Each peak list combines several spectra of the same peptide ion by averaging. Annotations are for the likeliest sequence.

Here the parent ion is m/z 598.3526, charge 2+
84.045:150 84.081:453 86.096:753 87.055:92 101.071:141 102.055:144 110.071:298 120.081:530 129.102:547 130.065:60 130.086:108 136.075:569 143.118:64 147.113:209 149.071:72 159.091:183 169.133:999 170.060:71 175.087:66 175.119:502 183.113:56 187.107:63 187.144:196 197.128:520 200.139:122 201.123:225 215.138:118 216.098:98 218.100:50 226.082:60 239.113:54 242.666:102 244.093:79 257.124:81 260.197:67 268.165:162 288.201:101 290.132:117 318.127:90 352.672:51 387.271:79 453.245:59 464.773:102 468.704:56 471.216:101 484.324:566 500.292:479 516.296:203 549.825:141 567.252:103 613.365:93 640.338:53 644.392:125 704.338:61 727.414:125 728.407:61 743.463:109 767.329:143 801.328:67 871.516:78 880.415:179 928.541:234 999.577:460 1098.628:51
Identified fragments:
* 175.119 = y1 +R
* 516.296 = y4 +PLM
* 644.392 = y5 +K
* 743.463 = y6 +V
* 871.516 = y8 +GA
* 928.541 = y9 +G
* 464.773 = y9 2+
* 999.577 = y10 +A
* 500.292 = y10 2+
* 549.825 = y11 2+ +V
* 197.128 = b2 +PV
* 268.165 = b3 +A
* 453.245 = b6 +GGA
* 169.133 = a2
* 257.124 = internal AGGA
* 84.081 = imm K-NH3
* 86.096 = imm L/I
Proposed sequence: PVAGGAVKPLMR
Estimated probability: 0.99
Other possibilities: none in contention
Formula: C53H94N16O13S; Monoisotopic mass: 1194.6907 Da; Share of listed intensity explained: 45%; Organism: Escherichia coli; Residues whose order the peaks leave open: G5-A6, P9-M11

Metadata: The sample was obtained from Escherichia coli. Fragmented by HCD.